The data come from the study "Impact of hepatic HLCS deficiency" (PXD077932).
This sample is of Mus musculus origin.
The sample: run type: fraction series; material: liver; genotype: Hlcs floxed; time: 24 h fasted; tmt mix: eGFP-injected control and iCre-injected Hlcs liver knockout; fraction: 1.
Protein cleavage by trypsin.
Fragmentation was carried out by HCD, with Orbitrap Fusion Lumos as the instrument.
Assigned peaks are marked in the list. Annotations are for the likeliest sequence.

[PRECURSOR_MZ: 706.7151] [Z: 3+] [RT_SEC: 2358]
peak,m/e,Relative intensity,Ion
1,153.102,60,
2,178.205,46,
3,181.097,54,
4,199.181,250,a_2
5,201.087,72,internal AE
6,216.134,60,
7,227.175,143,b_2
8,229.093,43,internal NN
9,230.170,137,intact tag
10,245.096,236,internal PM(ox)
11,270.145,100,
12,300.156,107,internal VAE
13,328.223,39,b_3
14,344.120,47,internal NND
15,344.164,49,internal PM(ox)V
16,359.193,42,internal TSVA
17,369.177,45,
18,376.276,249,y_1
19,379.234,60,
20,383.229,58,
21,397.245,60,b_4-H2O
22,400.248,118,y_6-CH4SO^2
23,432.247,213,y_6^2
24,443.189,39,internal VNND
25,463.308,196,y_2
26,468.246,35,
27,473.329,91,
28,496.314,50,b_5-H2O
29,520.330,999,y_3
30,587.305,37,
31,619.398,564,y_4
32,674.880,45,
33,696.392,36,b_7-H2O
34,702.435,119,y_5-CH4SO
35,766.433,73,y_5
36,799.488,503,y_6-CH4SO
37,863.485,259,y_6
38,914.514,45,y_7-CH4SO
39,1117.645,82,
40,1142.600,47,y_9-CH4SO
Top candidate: LITSVAEVVNNDPM(ox)VGSK(tmt)
Certainty: fairly confident
PTMs: oxidation on M14 and a TMT 6/10/11-plex tag on K18
Bonds covered: 8 of 17
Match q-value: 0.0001
Source protein: Glycogen phosphorylase, liver form (Pygl, Q9ET01)
Protein positions: 623-640
Neutral mass: 2117.123 Da
Residues the ladder does not order: S4-D12